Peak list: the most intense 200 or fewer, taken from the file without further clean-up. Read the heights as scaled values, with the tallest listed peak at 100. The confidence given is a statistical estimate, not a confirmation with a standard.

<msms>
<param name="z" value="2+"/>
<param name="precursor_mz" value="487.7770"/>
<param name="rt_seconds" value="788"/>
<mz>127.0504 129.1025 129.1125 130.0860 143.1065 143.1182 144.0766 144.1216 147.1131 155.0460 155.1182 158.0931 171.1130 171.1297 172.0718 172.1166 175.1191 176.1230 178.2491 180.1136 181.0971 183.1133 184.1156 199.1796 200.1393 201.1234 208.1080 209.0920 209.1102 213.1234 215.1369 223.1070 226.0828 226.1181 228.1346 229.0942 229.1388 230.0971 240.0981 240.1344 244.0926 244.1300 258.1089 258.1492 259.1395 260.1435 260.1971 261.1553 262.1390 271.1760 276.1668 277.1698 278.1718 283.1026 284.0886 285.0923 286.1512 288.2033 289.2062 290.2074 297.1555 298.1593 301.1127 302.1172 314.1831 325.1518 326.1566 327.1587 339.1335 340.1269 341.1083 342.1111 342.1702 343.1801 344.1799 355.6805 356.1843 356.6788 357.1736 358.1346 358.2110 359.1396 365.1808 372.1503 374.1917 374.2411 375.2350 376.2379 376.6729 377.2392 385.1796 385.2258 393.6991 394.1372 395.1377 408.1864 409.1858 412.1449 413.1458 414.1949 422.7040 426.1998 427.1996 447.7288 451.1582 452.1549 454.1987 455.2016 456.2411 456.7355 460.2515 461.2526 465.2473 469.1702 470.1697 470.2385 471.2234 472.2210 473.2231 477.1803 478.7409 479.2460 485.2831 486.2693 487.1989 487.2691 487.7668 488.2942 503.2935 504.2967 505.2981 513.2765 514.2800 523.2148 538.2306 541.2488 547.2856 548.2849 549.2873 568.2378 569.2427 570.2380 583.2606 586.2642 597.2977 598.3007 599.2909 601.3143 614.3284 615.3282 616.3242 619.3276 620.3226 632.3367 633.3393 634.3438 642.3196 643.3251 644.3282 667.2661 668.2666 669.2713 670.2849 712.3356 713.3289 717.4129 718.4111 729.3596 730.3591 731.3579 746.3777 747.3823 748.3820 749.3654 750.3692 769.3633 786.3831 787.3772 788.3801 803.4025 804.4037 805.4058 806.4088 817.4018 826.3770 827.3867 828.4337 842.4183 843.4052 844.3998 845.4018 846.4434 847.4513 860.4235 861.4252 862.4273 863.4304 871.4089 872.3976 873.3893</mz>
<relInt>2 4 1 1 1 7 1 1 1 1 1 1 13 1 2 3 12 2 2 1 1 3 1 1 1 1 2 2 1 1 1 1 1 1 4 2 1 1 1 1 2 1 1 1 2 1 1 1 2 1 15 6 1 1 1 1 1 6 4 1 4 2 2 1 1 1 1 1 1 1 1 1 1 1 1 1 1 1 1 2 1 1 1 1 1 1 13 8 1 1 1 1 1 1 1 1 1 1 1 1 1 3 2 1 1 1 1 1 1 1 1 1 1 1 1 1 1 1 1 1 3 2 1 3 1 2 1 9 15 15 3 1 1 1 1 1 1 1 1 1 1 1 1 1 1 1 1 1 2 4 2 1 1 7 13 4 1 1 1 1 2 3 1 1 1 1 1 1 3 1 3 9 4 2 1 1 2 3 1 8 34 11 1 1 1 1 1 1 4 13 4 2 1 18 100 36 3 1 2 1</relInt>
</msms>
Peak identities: 129.1025 (y1-H2O), 130.0860 (y1-NH3), 147.1131 (y1), 240.1344 (b2-H2O), 244.1300 (y2-NH3), 258.1492 (b2), 261.1553 (y2), 342.1702 (b3-NH3), 374.2411 (y3), 601.3143 (b5), 717.4129 (y6), 718.4111 (y6 iso1), 828.4337 (b7), 846.4434 (y7), 847.4513 (y7 iso1)
Peptide: KETLEINK [0.45] or KEGRSLER [0.10]
The evidence is split between these peptides.

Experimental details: Sample source (organism): Moorella thermoacetica ATCC 39073. The digestion used trypsin. The measurements used Orbitrap Fusion Lumos as the mass spectrometer and HCD for fragmentation.